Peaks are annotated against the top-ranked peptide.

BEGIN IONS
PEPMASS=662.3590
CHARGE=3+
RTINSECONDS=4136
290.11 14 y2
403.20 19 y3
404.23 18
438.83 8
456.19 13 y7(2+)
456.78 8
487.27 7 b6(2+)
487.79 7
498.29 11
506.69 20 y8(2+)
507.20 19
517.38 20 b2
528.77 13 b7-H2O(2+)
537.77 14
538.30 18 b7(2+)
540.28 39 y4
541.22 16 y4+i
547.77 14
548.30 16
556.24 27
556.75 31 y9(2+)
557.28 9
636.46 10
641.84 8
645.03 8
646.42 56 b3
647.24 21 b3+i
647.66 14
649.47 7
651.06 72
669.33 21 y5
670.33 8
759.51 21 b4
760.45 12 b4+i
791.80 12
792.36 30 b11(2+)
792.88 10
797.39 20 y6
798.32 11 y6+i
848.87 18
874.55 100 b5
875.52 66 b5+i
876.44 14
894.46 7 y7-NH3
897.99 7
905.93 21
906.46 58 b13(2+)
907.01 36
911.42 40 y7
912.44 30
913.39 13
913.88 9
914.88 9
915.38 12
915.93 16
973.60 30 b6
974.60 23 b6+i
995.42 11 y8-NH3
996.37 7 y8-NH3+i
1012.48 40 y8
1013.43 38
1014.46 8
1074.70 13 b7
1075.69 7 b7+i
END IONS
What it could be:
#1 (+304.21)-VIELDVTNQEHLDR | very strong
Modifications: a TMTpro tag on the N-terminus
Chemical formula: C79[13C]7H142N22[15N]2O29
Calculated mass: 1984.0550 Da
Intensity explained: 60%
Cleavages seen: 12 of 13
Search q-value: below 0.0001
Source protein: Enoyl-[acyl-carrier-protein] reductase [NADH] (KY5_1719c, A0A291Q5H1)
Residues: 60-73
Neutral mass: 1984.055 Da

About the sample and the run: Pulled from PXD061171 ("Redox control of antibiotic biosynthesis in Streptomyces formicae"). Source species: Streptomyces formicae. Recorded for this sample: material: whole-cell biomass; medium: SFM agar; time: 5 days growth. Proteolysis was carried out with trypsin. Acquisition details: instrument Orbitrap Eclipse, fragmentation CID. Fragment tolerance: 0.5 m/z.